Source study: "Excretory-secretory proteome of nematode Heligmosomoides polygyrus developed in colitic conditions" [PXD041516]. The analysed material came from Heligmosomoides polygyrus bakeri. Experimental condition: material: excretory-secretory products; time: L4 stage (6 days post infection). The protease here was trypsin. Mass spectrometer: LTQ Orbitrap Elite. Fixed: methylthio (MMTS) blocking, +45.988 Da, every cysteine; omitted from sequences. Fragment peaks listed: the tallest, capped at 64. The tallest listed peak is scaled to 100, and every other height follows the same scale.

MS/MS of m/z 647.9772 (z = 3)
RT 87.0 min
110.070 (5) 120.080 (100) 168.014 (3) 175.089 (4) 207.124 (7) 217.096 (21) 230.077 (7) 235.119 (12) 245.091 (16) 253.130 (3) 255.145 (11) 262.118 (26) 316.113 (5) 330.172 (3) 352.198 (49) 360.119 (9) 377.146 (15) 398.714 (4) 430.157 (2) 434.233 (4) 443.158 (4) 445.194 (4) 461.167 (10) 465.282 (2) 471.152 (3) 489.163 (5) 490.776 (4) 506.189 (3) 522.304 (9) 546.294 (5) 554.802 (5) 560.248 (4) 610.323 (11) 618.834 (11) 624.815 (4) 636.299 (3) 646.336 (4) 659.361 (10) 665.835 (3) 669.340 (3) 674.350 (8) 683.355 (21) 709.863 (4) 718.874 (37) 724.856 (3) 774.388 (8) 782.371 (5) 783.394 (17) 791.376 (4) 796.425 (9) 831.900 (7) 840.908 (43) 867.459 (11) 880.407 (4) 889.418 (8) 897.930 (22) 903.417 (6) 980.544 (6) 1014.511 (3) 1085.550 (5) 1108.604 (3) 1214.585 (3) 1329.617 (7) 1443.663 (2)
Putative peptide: FNDEAQ[Deamidated]QQLAHHGLPHV, high; or FNDEAQQ[Deamidated]QLAHHGLPHV, very low
Localization is not certain.
Monoisotopic mass: 1940.9129 Da
Explained intensity: 80%
Backbone bonds with an ion: 15 of 16
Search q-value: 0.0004
Source protein: Myoglobin-1 (myb-1, G3C8V8)
Position in protein: 160-176
Taxon: Heligmosomoides polygyrus
Precursor neutral mass: 1940.910 Da
Peak assignments for the first candidate:
* 120.080 = Imm-F
* 352.198 = y3
* 840.908 = y15^2
* 718.874 = y13^2
* 262.118 = b2
* 897.930 = y16^2
* 683.355 = y12^2
* 783.394 = y14^2
* 245.091 = b2-NH3
* 377.146 = b3
* 235.119 = internal-PH
* 255.145 = y2
* 610.323 = y11-NH3^2
* 618.834 = y11^2
* 867.459 = y8
* 659.361 = y6
* 796.425 = y7
* 522.304 = y5
* 360.119 = b3-NH3
* 889.418 = y16-NH3^2
* 774.388 = y14-H2O^2
* 230.077 = internal-ND
* 207.124 = internal-PH-CO
* 831.900 = y15-H2O^2
* 980.544 = y9
* 489.163 = b4-NH3
* 110.070 = Imm-H
* 554.802 = y10^2
* 316.113 = internal-DEA
* 546.294 = y10-NH3^2
* 434.233 = y8^2
* 490.776 = y9^2
* 398.714 = y7^2
* 506.189 = b4
* 1108.604 = y10
* 430.157 = internal-NDEA
* 465.282 = y4